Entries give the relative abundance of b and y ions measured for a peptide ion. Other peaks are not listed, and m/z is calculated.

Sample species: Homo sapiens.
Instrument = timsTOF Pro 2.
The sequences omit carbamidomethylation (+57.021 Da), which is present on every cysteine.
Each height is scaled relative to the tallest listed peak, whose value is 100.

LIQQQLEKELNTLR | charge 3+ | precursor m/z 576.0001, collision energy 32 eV
355.234:100.0% <b3>
389.251:57.5% <y3>
503.294:91.2% <y4>
558.325:99.1% <y9++>
611.351:50.4% <b5>
616.378:68.2% <y5>
622.354:35.4% <y10++>
686.383:77.0% <y11++>
745.420:61.1% <y6>
750.412:51.3% <y12++>
806.954:62.0% <y13++>
873.515:69.9% <y7>
1002.558:41.6% <y8>
1115.642:24.8% <y9>
1243.700:19.5% <y10>

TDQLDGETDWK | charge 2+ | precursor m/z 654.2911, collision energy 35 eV
333.192:88.8% <y2>
345.140:59.6% <b3>
549.267:79.8% <y4>
678.309:54.0% <y5>
735.331:66.3% <y6>
759.316:95.5% <b7>
850.358:84.3% <y7>
860.363:86.5% <b8>
963.442:70.8% <y8>
1091.500:100.0% <y9>

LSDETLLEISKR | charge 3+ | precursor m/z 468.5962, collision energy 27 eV
390.246:44.4% <y3>
445.193:31.1% <b4>
480.298:47.1% <y8++>
503.330:20.4% <y4>
546.241:45.3% <b5>
602.333:26.7% <y10++>
615.335:35.5% <b11++>
632.373:85.4% <y5>
645.849:100.0% <y11++>
659.325:20.9% <b6>
745.457:77.3% <y6>
858.541:25.8% <y7>
901.451:22.2% <b8>
959.588:22.2% <y8>
1088.631:25.8% <y9>

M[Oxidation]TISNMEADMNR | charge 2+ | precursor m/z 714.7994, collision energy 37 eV
362.174:94.7% <b3>
420.202:100.0% <y3>
535.229:98.7% <y4>
606.266:77.3% <y5>
694.290:62.6% <b6>
735.309:26.7% <y6>
866.349:82.7% <y7>
894.370:74.7% <b8>
980.392:24.0% <y8>
1009.396:53.3% <b9>
1067.424:74.7% <y9>
1180.509:84.0% <y10>